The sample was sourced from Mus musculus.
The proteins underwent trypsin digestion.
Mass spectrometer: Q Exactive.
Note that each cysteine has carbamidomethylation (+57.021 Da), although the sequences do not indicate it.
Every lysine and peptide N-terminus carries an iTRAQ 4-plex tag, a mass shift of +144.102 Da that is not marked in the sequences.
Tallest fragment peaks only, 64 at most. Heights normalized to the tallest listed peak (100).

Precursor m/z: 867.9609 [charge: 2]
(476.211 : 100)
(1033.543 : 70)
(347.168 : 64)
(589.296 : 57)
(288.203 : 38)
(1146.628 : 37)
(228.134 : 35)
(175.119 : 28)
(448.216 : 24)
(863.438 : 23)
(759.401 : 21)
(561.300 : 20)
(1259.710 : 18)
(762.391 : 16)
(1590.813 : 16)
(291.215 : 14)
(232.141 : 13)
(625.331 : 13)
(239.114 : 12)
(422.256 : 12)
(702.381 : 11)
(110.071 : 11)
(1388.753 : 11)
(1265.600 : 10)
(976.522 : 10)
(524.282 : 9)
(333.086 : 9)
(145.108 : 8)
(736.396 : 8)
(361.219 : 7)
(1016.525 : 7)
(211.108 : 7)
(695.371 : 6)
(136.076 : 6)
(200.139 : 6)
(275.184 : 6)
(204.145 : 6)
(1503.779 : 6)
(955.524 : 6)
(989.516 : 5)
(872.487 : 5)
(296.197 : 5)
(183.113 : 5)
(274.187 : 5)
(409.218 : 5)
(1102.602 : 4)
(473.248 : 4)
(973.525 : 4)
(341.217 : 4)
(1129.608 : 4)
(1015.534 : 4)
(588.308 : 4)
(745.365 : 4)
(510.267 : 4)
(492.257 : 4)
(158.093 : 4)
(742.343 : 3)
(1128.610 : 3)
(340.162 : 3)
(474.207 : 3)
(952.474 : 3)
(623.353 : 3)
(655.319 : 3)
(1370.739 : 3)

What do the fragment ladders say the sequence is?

Precursor record: m/z 867.9609 | charge 2+ | neutral mass 1733.907 Da.

y-ion series, C-terminus onward, starting at 19.018 (water plus a proton):
y1 175.119: +156.101 = R
y2 274.187: +99.068 = V
y3 361.219: +87.032 = S
y4 524.282: +163.063 = Y
y5 625.331: +101.049 = T
y6 762.391: +137.060 = H
y7 863.438: +101.047 = T
y8 976.522: +113.084 = L/I
y9 1033.543: +57.021 = G
y10 1146.628: +113.085 = L/I
y11 1259.710: +113.082 = L/I
y12 1388.753: +129.043 = E
y13 1503.779: +115.026 = D
Gap between the last y ion and the whole peptide (MH+): 231.14 = S with the terminal +144.10

b ions, from the N-terminus, starting at a proton (1.007):
b1 232.141: +231.134 = S with the terminal +144.10
b2 347.168: +115.027 = D
b3 476.211: +129.043 = E
b4 589.296: +113.085 = L/I
b5 702.381: +113.085 = L/I
b6 759.401: +57.020 = G
b7 872.487: +113.086 = L/I
b8 973.525: +101.038 = T

Peptide match SDELLGLTHTYSVR; calc. mass 1733.907 Da. Telling L from I takes more than these masses.

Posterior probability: 99%
Labelled peaks:
- 175.119: y1
- 274.187: y2
- 361.219: y3
- 524.282: y4
- 625.331: y5
- 762.391: y6
- 863.438: y7
- 976.522: y8
- 1033.543: y9
- 1146.628: y10
- 1259.710: y11
- 1388.753: y12
- 1503.779: y13
- 232.141: b1
- 347.168: b2
- 476.211: b3
- 589.296: b4
- 702.381: b5
- 759.401: b6
- 872.487: b7
- 973.525: b8
- 158.093: y1-NH3
- 745.365: y6-NH3
- 1015.534: y9-H2O
- 1016.525: y9-NH3
- 1128.610: y10-H2O
- 1129.608: y10-NH3
- 1370.739: y12-H2O
- 955.524: b8-H2O
- 204.145: a1
- 448.216: a3
- 561.300: a4
- 239.114: internal-TH
- 340.162: internal-THT
- 409.218: internal-GLTH
- 110.071: imm. H
- 136.076: imm. Y
- 145.108: whole tag